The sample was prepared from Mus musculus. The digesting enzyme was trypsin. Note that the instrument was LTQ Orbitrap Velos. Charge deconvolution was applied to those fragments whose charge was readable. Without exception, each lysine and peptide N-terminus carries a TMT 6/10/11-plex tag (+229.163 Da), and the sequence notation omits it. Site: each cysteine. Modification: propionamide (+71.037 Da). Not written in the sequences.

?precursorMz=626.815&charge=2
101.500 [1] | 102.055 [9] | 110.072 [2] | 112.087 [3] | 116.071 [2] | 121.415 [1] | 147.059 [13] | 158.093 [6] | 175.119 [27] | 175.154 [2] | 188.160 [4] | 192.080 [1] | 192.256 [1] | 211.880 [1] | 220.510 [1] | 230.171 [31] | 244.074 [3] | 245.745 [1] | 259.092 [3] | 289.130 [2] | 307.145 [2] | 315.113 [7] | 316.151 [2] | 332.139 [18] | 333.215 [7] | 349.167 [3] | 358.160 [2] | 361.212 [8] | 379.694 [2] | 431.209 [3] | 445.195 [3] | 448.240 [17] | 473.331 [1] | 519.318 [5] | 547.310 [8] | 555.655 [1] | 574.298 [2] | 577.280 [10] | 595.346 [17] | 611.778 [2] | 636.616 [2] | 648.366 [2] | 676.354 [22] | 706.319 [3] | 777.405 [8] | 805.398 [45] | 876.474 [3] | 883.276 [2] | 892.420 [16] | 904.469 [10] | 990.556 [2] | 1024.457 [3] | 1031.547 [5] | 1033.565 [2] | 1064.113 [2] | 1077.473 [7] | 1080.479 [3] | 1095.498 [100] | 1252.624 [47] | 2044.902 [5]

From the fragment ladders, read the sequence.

Neutral precursor mass: 1251.615 Da, from m/z 626.815 at charge 2+.

y ions in order from the C-terminus, measured from water plus a proton (19.018):
y1 175.119: +156.101 = R
y2 349.167: +174.048 = C(+71.04)
y4 577.280: +228.113 = a gap consistent with D + L/I, or E + V, or M + P
y5 706.319: +129.039 = E
y7 892.420: +186.101 = a gap consistent with S + V
MH+ exceeds the last y ion by 360.20, corresponding to M with the terminal +229.16

From the N-terminus, the b series, with one proton (1.007) as its origin:
b1 361.212: +360.205 = M with the terminal +229.16
b2 448.240: +87.028 = S
b3 547.310: +99.070 = V
b4 676.354: +129.044 = E
b5 805.398: +129.044 = E
b6 904.469: +99.071 = V
From the last b ion up to MH+ less water: 330.14 = a gap consistent with C(+71.04) + R

Match: MSVEEVCR, calculated mass 1251.615 Da.

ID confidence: 99%
Peak identities: 102.055 -> Imm-E, 112.087 -> Imm-R-NH3, 158.093 -> y1-NH3, 175.119 -> y1, 230.171 -> tag ion, 316.151 -> internal SVE, 332.139 -> y2-NH3, 333.215 -> a1, 349.167 -> y2, 358.160 -> internal VEE, 361.212 -> b1, 431.209 -> y3-NH3, 445.195 -> internal SVEE, 448.240 -> b2, 519.318 -> a3, 547.310 -> b3, 577.280 -> y4, 676.354 -> b4, 706.319 -> y5, 777.405 -> a5, 805.398 -> b5, 876.474 -> a6, 892.420 -> y7, 904.469 -> b6, 1252.624 -> p